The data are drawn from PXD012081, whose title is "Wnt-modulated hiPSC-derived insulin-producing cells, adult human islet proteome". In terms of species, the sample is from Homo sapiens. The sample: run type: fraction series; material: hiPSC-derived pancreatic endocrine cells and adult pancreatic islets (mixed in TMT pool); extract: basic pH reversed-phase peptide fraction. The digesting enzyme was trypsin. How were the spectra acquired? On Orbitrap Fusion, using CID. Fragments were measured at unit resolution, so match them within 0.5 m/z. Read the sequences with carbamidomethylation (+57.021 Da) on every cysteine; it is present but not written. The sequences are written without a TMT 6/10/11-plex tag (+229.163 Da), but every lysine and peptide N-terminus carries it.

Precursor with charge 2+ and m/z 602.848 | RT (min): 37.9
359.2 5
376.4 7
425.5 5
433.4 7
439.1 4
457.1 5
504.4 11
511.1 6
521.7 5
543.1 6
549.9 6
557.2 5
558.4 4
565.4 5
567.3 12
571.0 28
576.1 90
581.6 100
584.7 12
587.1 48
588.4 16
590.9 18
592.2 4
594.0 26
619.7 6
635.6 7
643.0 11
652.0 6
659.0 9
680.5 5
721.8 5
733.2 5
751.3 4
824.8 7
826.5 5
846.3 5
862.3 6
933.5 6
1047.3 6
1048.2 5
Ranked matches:
- EIYVQAPR	very likely, 90%
Formula: C52[13C]4H90N13[15N]O15
Theoretical neutral mass: 1203.6815 Da
Matched intensity: 9%
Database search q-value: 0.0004
Order not shown by the fragments: I2-Q5, P7-R8
Marked peaks:
359.2 → b1
594.0 → precursor-H2O++
846.3 → y7
862.3 → b5
933.5 → b6